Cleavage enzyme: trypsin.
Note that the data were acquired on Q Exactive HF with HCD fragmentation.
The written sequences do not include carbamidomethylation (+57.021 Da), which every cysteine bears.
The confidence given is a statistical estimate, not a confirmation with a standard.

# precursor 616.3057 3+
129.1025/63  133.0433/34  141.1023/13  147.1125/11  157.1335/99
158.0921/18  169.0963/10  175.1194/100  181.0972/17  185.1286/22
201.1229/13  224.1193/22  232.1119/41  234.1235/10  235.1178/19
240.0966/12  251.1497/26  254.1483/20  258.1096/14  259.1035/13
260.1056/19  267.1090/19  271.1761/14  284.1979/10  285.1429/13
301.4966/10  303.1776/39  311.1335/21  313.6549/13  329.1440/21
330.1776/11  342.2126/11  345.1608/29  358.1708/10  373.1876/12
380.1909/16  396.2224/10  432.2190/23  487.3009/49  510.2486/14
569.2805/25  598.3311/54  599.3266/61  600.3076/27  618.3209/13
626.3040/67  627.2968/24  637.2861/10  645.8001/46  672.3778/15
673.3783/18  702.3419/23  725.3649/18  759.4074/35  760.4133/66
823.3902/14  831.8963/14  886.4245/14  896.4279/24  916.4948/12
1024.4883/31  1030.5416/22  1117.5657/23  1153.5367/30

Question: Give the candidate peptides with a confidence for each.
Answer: ALCVLHEQGNVGHEQR, 99%

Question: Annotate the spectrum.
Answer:
m/z 175.1194: y1
m/z 157.1335: a2
m/z 626.3040: y5
m/z 645.8001: y11++
m/z 232.1119: internal-CV-CO
m/z 303.1776: y2
m/z 133.0433: immonium C(cam)
m/z 1024.4883: y9
m/z 1153.5367: y10
m/z 345.1608: b3
m/z 251.1497: internal-LH
m/z 569.2805: y4
m/z 896.4279: y8
m/z 702.3419: y12++
m/z 432.2190: y3
m/z 185.1286: b2
m/z 260.1056: internal-CV
m/z 267.1090: internal-HE
m/z 725.3649: y6
m/z 158.0921: y1-NH3
m/z 380.1909: internal-LHE
m/z 831.8963: y14++
m/z 823.3902: y14-NH3++
m/z 258.1096: internal-EQ
m/z 510.2486: internal-CVLH
m/z 285.1429: y4++
m/z 313.6549: y5++
m/z 373.1876: internal-LCV
m/z 240.0966: internal-EQ-H2O
m/z 637.2861: y11-NH3++